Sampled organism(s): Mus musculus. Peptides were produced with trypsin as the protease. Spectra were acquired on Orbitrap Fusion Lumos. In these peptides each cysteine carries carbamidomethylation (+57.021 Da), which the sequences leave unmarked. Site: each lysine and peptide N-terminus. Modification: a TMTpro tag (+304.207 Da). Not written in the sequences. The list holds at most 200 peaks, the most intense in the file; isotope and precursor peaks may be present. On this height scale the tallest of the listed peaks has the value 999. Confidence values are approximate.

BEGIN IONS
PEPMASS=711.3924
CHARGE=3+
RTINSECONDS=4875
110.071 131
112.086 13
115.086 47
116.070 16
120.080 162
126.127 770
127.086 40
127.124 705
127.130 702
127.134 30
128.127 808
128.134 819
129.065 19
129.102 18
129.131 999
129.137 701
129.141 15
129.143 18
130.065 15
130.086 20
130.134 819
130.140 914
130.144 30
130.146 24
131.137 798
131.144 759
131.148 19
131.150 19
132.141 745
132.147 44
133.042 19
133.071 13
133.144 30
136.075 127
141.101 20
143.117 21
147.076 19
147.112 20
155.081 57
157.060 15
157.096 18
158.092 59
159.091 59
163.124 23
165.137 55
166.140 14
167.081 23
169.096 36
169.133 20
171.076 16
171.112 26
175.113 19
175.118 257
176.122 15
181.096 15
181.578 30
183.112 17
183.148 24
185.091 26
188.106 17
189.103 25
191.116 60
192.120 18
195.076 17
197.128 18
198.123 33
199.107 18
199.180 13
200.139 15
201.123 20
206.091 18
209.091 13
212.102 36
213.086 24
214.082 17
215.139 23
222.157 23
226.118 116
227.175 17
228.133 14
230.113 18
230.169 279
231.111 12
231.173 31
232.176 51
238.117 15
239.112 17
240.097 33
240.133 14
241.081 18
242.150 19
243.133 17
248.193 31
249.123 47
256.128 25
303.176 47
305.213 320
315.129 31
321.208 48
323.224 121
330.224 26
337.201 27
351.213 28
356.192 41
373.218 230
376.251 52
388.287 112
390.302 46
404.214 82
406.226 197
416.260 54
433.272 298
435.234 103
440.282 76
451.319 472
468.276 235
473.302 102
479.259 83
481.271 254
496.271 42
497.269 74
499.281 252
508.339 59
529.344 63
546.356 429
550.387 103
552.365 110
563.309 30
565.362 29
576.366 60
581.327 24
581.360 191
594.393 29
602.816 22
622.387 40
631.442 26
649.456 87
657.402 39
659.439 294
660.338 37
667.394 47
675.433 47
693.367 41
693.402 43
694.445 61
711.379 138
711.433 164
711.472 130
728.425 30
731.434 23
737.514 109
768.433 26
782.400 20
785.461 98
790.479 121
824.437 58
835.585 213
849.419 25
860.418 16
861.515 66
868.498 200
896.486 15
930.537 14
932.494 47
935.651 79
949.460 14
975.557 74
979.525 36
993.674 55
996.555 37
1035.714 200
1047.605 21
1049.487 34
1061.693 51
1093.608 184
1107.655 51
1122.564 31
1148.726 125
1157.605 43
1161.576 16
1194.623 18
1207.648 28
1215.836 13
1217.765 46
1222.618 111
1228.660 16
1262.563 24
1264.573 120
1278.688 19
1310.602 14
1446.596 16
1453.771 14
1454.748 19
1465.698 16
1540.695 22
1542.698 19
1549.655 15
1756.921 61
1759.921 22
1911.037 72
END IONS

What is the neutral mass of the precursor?
It comes to 2131.155 Da, via (m/z − 1.00728) × 3.

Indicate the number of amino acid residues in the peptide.
Number of residues: 15.

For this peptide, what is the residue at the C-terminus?
Arginine [R].

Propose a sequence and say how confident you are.
QLIMANPQM[Oxidation]QQLIQR
Confidence in the match: 0.99

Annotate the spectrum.
ion	m/z
y1	175.12
y2	303.18
y3	416.26
y4	529.34
y5	657.40
y6	785.46
y7	932.49
y9	1157.61
b1	433.27
b2	546.36
b3	659.44
b4	790.48
b5	861.52
b6	975.56
y1-NH3	158.09
y6-NH3	768.43
y7-CH4SO	868.50
y8-CH4SO	996.56
y9-CH4SO	1093.61
y10-CH4SO	1207.65
y11-CH4SO	1278.69
a3	631.44
immonium R-NH3	112.09
intact tag	305.21
tag reporter	126.13
tag reporter	127.12
tag reporter	127.13
tag reporter	127.13
tag reporter	128.13
tag reporter	128.13
tag reporter	129.13
tag reporter	129.14
tag reporter	129.14
tag reporter	129.14
tag reporter	130.13
tag reporter	130.14
tag reporter	130.14
tag reporter	130.15
tag reporter	131.14
tag reporter	131.14
tag reporter	131.15
tag reporter	131.15
tag reporter	132.14
tag reporter	132.15
tag reporter	133.14
y1 isotope	176.12

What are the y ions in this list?
y1, y2, y3, y4, y5, y6, y7 and y9.

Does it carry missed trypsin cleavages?
Missed sites: 0.

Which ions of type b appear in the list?
b1, b2, b3, b4, b5 and b6.

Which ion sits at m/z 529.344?
Ion: y4. m/z: 529.344. Corresponds to the last 4 residues (LIQR), charge 1+.